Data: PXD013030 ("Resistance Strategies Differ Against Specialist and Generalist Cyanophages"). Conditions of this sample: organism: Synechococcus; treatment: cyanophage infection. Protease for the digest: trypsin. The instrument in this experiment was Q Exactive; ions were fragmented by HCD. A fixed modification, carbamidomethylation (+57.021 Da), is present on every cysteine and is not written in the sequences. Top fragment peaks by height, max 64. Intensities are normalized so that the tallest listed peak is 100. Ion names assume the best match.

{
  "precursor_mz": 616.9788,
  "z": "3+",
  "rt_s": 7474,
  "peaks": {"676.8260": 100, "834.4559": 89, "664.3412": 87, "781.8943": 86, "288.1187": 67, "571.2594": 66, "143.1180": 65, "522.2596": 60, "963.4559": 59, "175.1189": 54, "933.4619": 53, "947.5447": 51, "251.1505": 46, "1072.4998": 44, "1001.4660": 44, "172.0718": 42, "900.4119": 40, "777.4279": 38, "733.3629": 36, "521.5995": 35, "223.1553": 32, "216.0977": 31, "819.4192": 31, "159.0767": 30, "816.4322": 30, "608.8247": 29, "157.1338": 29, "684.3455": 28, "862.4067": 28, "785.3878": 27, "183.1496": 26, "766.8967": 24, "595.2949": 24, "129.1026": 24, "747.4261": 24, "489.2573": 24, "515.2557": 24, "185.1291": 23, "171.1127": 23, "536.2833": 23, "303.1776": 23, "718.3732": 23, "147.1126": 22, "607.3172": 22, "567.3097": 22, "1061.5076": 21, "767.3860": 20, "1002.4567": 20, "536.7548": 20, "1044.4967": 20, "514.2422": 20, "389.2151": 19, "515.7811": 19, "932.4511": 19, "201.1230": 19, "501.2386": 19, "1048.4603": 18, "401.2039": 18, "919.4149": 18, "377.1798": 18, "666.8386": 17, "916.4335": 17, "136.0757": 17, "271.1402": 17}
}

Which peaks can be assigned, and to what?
{"y1": 175.1189, "y3": 377.1798, "y4": 514.2422, "y5": 571.2594, "y6": 684.3455, "y7": 785.3878, "y8": 900.4119, "y9": 1001.4660, "y9(2+)": 501.2386, "y10": 1072.4998, "y10(2+)": 536.7548, "b2": 251.1505, "b5": 536.2833, "b6": 607.3172, "b7": 664.3412, "b8": 777.4279, "b8(2+)": 389.2151, "y7-H2O": 767.3860, "y15-H2O(2+)": 733.3629, "a2": 223.1553, "ATD internal": 288.1187, "IATD internal": 401.2039}

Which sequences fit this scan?
HLDAVAGIATDTLGHSDR
Chance of being right: 99%

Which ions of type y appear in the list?
y1, y3, y4, y5, y6, y7, y8, y9 and y10.

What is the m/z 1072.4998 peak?
Ion y10 is the peak at m/z 1072.4998: the last 10 residues (ATDTLGHSDR), charge 1+.

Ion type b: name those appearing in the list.
b2, b5, b6, b7 and b8.